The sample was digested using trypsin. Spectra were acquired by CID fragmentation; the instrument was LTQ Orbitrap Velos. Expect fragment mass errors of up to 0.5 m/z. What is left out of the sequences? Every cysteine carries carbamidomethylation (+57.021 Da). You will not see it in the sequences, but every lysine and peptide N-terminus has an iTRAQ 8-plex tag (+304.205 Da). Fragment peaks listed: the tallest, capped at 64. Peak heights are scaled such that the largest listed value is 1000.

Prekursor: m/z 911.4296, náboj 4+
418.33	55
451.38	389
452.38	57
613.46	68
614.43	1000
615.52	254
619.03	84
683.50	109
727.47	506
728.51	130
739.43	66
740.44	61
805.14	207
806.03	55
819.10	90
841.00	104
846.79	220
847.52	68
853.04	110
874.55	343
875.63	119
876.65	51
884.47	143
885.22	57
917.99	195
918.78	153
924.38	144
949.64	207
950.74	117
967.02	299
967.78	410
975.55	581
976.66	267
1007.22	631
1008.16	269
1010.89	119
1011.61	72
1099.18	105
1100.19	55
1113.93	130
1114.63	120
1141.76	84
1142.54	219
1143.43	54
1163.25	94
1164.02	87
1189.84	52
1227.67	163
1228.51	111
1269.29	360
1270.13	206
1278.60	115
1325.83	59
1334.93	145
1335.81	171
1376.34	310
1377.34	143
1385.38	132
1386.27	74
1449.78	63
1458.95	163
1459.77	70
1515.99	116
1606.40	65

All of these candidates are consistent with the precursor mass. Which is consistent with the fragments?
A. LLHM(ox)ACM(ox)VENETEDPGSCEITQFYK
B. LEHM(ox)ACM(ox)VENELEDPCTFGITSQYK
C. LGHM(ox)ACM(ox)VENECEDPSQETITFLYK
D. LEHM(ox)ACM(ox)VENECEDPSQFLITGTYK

Choose C, LGHM(ox)ACM(ox)VENECEDPSQETITFLYK.

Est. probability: 0.99
Peak labels: {"418.33": "b1", "451.38": "y1", "452.38": "y1 isotope", "614.43": "y2", "615.52": "y2 isotope", "619.03": "b8++", "683.50": "b9++", "727.47": "y3", "728.51": "y3 isotope", "805.14": "b11++", "874.55": "y4", "875.63": "y4 isotope", "885.22": "b12++", "949.64": "b13++", "975.55": "y5", "976.66": "y5 isotope", "1007.22": "b14++", "1099.18": "b16++", "1163.25": "b17++", "1189.84": "y7", "1227.67": "b18++", "1269.29": "b19-H2O++", "1334.93": "b20++", "1376.34": "b21-H2O++", "1385.38": "b21++", "1449.78": "b22-H2O++", "1458.95": "b22++", "1515.99": "y22++ or y10-H2O"}